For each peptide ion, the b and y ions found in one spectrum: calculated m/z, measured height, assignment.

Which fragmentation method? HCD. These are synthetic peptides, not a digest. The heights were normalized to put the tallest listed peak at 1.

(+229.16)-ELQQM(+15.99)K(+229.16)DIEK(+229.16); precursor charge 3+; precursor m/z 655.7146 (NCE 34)
359.213 (rel. 0.714) (b1)
376.276 (rel. 0.500) (y1)
472.297 (rel. 0.357) (b2)
505.318 (rel. 0.357) (y2)
545.847 (rel. 0.286) (y5^2+)
600.355 (rel. 0.357) (b3)
616.857 (rel. 0.143) (b6^2+)
618.402 (rel. 1.000) (y3)
674.371 (rel. 0.571) (b7^2+)
683.394 (rel. 0.071) (y7^2+)
728.414 (rel. 0.143) (b4)
730.913 (rel. 0.071) (b8^2+)
733.429 (rel. 0.214) (y4)
795.434 (rel. 0.143) (b9^2+)
803.966 (rel. 0.143) (y9^2+)

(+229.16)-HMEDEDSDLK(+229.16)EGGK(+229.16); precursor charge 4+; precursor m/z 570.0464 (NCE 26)
217.152 (rel. 0.050) (y2^2+)
314.160 (rel. 0.250) (b3^2+)
367.229 (rel. 0.190) (b1)
371.673 (rel. 0.460) (b4^2+)
376.276 (rel. 0.170) (y1)
433.297 (rel. 0.410) (y2)
436.195 (rel. 0.480) (b5^2+)
488.813 (rel. 1.000) (y5^2+)
490.319 (rel. 0.470) (y3)
493.708 (rel. 0.640) (b6^2+)
498.270 (rel. 0.210) (b2)
537.224 (rel. 0.280) (b7^2+)
545.355 (rel. 0.450) (y6^2+)
553.608 (rel. 0.380) (b10^3+)
594.737 (rel. 0.790) (b8^2+)
596.622 (rel. 0.180) (b11^3+)
602.869 (rel. 0.480) (y7^2+)
619.361 (rel. 0.460) (y4)
627.312 (rel. 0.130) (b3)
646.385 (rel. 0.680) (y8^2+)
651.279 (rel. 0.080) (b9^2+)
703.898 (rel. 0.680) (y9^2+)
742.339 (rel. 0.120) (b4)
768.419 (rel. 0.200) (y10^2+)
825.933 (rel. 0.310) (y11^2+)
829.908 (rel. 0.060) (b10^2+)
871.382 (rel. 0.100) (b5)
986.409 (rel. 0.090) (b6)
1188.468 (rel. 0.110) (b8)

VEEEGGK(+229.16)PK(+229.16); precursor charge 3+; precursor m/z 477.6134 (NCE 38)
229.118 (rel. 0.300) (b2)
237.168 (rel. 0.070) (y2^2+)
358.161 (rel. 0.040) (b3)
376.276 (rel. 0.090) (y1)
415.797 (rel. 0.060) (y3^2+)
444.308 (rel. 0.150) (y4^2+)
472.818 (rel. 0.700) (y5^2+)
473.328 (rel. 0.850) (y2)
537.340 (rel. 0.500) (y6^2+)
601.861 (rel. 1.000) (y7^2+)
666.382 (rel. 0.360) (y8^2+)

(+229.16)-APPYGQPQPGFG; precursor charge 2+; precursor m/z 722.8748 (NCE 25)
223.108 (rel. 0.080) (y2)
280.129 (rel. 0.030) (y3)
301.207 (rel. 0.060) (b1)
377.182 (rel. 1.000) (y4)
602.293 (rel. 0.160) (y6)
658.376 (rel. 0.070) (b4)
715.398 (rel. 0.050) (b5)
843.456 (rel. 0.630) (b6)
1068.568 (rel. 0.670) (b8)
1144.542 (rel. 0.020) (y11)

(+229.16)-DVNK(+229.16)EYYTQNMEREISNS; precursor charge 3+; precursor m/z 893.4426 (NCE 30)
106.050 (rel. 0.020) (y1)
220.093 (rel. 0.120) (y2)
307.125 (rel. 0.080) (y3)
345.197 (rel. 0.580) (b1)
444.266 (rel. 0.140) (b2)
458.287 (rel. 0.220) (b4^2+)
522.808 (rel. 1.000) (b5^2+)
558.308 (rel. 0.100) (b3)
604.340 (rel. 0.740) (b6^2+)
685.871 (rel. 0.730) (b7^2+)
705.353 (rel. 0.310) (y6)
736.395 (rel. 0.360) (b8^2+)
800.425 (rel. 0.390) (b9^2+)
834.395 (rel. 0.110) (y7)
857.446 (rel. 0.430) (b10^2+)
922.966 (rel. 0.170) (b11^2+)
965.436 (rel. 0.100) (y8)
987.488 (rel. 0.230) (b12^2+)
1079.479 (rel. 0.160) (y9)
1118.031 (rel. 0.130) (y16^2+)
1130.059 (rel. 0.060) (b14^2+)
1167.565 (rel. 0.260) (y17^2+)
1186.601 (rel. 0.090) (b15^2+)
1207.537 (rel. 0.140) (y10)
1230.117 (rel. 0.060) (b16^2+)
1308.585 (rel. 0.210) (y11)
1471.648 (rel. 0.150) (y12)
1634.712 (rel. 0.090) (y13)

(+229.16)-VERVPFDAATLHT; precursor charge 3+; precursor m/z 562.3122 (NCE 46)
120.066 (rel. 0.020) (y1)
257.124 (rel. 0.120) (y2)
307.695 (rel. 0.140) (b3^2+)
329.239 (rel. 0.070) (b1)
357.229 (rel. 0.020) (b4^2+)
405.755 (rel. 0.020) (b5^2+)
458.281 (rel. 0.100) (b2)
479.290 (rel. 0.030) (b6^2+)
536.803 (rel. 1.000) (b7^2+)
572.322 (rel. 0.260) (b8^2+)
607.840 (rel. 0.200) (b9^2+)
614.382 (rel. 0.040) (b3)
658.364 (rel. 0.080) (b10^2+)
713.451 (rel. 0.010) (b4)
1072.599 (rel. 0.090) (b7)
1214.673 (rel. 0.020) (b9)

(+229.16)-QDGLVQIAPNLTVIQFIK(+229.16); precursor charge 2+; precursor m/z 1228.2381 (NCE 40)
358.229 (rel. 0.190) (b1)
376.276 (rel. 0.510) (y1)
473.256 (rel. 0.620) (b2)
489.360 (rel. 0.230) (y2)
530.277 (rel. 0.370) (b3)
636.428 (rel. 0.280) (y3)
643.361 (rel. 0.710) (b4)
742.430 (rel. 0.660) (b5)
764.487 (rel. 0.280) (y4)
870.488 (rel. 1.000) (b6)
877.571 (rel. 0.220) (y5)
976.639 (rel. 0.100) (y6)
983.572 (rel. 0.450) (b7)
1054.609 (rel. 0.580) (b8)
1077.687 (rel. 0.070) (y7)
1190.771 (rel. 0.050) (y8)
1265.705 (rel. 0.040) (b10)
1401.867 (rel. 0.200) (y10)
1472.904 (rel. 0.120) (y11)

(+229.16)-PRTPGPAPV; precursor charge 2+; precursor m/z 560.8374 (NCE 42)
215.139 (rel. 1.000) (y2)
286.176 (rel. 0.010) (y3)
327.223 (rel. 0.050) (b1)
369.727 (rel. 0.170) (b5^2+)
383.229 (rel. 0.010) (y4)
418.253 (rel. 0.320) (b6^2+)
453.772 (rel. 0.190) (b7^2+)
483.324 (rel. 0.050) (b2)
502.298 (rel. 0.030) (b8^2+)
537.303 (rel. 0.060) (y6)
584.372 (rel. 0.030) (b3)
638.351 (rel. 0.010) (y7)
738.446 (rel. 0.170) (b5)
835.499 (rel. 0.060) (b6)
906.536 (rel. 0.130) (b7)

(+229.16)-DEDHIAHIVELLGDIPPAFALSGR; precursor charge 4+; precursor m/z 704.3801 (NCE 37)
175.119 (rel. 0.080) (y1)
409.730 (rel. 0.160) (y8^2+)
432.257 (rel. 0.060) (y4)
455.727 (rel. 0.070) (b6^2+)
458.256 (rel. 1.000) (y9^2+)
463.572 (rel. 0.110) (b10^3+)
503.294 (rel. 0.120) (y5)
524.256 (rel. 0.620) (b7^2+)
580.799 (rel. 0.310) (b8^2+)
589.267 (rel. 0.100) (b3)
630.333 (rel. 0.400) (b9^2+)
650.362 (rel. 0.150) (y6)
694.854 (rel. 0.930) (b10^2+)
721.399 (rel. 0.130) (y7)
726.326 (rel. 0.070) (b4)
751.396 (rel. 0.410) (b11^2+)
807.938 (rel. 0.100) (b12^2+)
818.452 (rel. 0.570) (y8)
836.449 (rel. 0.090) (b13^2+)
839.410 (rel. 0.060) (b5)
893.962 (rel. 0.530) (b14^2+)
910.447 (rel. 0.180) (b6)
915.505 (rel. 0.550) (y9)
1047.506 (rel. 0.060) (b7)